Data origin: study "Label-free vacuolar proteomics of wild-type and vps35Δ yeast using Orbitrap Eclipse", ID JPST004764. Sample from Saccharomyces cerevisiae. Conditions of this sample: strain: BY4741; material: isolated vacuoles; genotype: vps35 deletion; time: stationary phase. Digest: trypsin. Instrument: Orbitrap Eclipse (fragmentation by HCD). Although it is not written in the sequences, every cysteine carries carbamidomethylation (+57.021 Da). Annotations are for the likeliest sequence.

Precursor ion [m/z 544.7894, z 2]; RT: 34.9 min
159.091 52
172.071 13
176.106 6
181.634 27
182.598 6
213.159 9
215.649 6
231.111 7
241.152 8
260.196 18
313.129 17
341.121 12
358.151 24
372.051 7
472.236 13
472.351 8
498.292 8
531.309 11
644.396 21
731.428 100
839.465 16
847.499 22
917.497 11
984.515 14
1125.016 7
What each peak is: y2+ +IK 260.196; y4+ +VI 472.351; y6+ +GD 644.396; y7+ +S 731.428; y8+ +W 917.497; b2+ +NG 172.071; b3+ +W 358.151; b3-NH3+ 341.121; internal VI 213.159; imm(W) 159.091
Call: NGWSGDVIIK
Confidence: firm, 99%
Mods: none
Matched intensity: 61%
Backbone bonds with an ion: 5 of 9
Source protein: Tricalbin-1 (TCB1, Q12466)
Protein positions: 904-913
Precursor neutral mass: 1087.564 Da
Residues whose order the peaks leave open: N1-G2, G5-D6, V7-I8, I9-K10